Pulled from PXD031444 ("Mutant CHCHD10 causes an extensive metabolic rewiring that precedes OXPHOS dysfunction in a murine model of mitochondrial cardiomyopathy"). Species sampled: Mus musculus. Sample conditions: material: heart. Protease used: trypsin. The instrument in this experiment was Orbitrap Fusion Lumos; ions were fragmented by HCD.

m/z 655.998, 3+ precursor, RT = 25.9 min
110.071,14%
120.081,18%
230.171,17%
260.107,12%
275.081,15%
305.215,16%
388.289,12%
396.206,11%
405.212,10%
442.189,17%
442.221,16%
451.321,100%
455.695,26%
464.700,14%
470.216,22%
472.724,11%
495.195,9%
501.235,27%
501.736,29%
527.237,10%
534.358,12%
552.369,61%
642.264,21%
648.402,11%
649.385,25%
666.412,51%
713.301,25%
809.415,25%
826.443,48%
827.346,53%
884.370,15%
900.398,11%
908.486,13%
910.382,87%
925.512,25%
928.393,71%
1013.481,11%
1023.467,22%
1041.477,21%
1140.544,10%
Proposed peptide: FNAHGDANTIVC(+57.02)NTK(+304.21) (99%)
Formula: C77[13C]7H133N23[15N]2O27S
Bonds covered: 11 of 14
From protein: Galectin-1 (Lgals1, P16045)
Organism: Mus musculus
Measured neutral mass: 1964.972 Da
Residues whose order the peaks leave open: F1-H4
Matched peaks:
* 451.321 = y1
* 910.382 = b9-H2O
* 928.393 = b9
* 552.369 = y2
* 827.346 = b8
* 666.412 = y3
* 826.443 = y4
* 455.695 = b9-H2O++
* 713.301 = b7
* 809.415 = y4-NH3
* 649.385 = y3-NH3
* 925.512 = y5
* 1023.467 = b10-H2O
* 470.216 = b4
* 1041.477 = b10
* 642.264 = b6
* 120.081 = immonium F
* 305.215 = tag ion
* 442.221 = a4
* 275.081 = internal-C(+57.02)N
* 110.071 = immonium H
* 464.700 = b9++
* 908.486 = y5-NH3
* 534.358 = y2-H2O
* 260.107 = internal-VC(+57.02)
* 900.398 = a9
* 1013.481 = a10
* 648.402 = y3-H2O
* 405.212 = y4-NH3++
* 527.237 = b5
* 1140.544 = b11